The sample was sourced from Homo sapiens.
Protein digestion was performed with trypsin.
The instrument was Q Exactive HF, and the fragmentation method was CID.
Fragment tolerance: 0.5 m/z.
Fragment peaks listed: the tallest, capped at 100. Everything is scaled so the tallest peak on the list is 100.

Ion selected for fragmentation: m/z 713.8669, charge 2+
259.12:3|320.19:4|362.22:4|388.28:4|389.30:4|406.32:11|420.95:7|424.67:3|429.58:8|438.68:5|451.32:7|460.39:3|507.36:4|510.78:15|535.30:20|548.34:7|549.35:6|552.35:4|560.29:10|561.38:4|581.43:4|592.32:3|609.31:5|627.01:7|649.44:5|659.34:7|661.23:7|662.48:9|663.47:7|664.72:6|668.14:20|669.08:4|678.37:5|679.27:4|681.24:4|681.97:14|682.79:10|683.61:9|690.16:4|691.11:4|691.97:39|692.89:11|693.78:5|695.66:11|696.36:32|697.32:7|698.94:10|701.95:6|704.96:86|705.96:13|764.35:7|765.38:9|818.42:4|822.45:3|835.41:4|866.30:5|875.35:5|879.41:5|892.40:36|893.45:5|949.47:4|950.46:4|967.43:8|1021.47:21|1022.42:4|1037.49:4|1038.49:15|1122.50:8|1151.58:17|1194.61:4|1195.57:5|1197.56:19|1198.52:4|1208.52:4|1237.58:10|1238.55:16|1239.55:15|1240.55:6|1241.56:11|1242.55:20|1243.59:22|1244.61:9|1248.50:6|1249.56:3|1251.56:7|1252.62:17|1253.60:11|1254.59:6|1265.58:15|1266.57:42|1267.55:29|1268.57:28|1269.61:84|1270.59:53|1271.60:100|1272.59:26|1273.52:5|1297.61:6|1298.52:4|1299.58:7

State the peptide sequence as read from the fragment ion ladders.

The precursor at m/z 713.8669 with charge 2+ has a neutral mass of 1425.719 Da.

y series, read from the C-terminus, starting from water plus a proton (19.018):
y(n) 389.30: +370.28 = an unread stretch
y(n) 460.39: +71.09 = A
y(n) 835.41: +375.02 = an unread stretch
y(n) 892.40: +56.99 = G
y(n) 1021.47: +129.07 = E
The whole peptide (MH+) lies 405.26 above the last y ion, matching T with the terminal +304.21

With a proton (1.007) as the starting point, the b ladder from the N-terminus reads:
b1 406.32: +405.31 = T with the terminal +304.21
b2 535.30: +128.98 = E
b3 592.32: +57.02 = G
b5 866.30: +273.98 = a gap that fits C(+57.02) + N, or H + H (order open)
b6 967.43: +101.13 = T
b7 1038.49: +71.06 = A
b8 1151.58: +113.09 = L/I
b9 1252.62: +101.04 = T
Gap between the last b ion and the whole peptide (MH+, less water): 156.10 = R

What the steps support is [TMTpro]-TEG[273.98]TALTR; they leave the rest open. Read L as L or I.

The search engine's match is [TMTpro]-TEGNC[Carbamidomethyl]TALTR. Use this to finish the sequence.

NC[Carbamidomethyl] accounts for the 273.98 gap (calc. 274.074).
Calculated mass 1425.721 Da; observed 1425.719 Da.

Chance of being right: 99%
Peaks accounted for: y(2)-NH3 at 259.12, y(3) at 389.30, b(1) at 406.32, y(4) at 460.39, a(2) at 507.36, b(2) at 535.30, b(3) at 592.32, a(4) at 678.37, precursor-H2O++ at 704.96, y(7)-NH3 at 818.42, y(7) at 835.41, b(5) at 866.30, y(8) at 892.40, y(8) isotope at 893.45, b(6)-H2O at 949.47, b(6)-NH3 at 950.46, b(6) at 967.43, y(9) at 1021.47, y(9) isotope at 1022.42, b(7) at 1038.49, b(8) at 1151.58, b(9) at 1252.62, b(9) isotope at 1253.60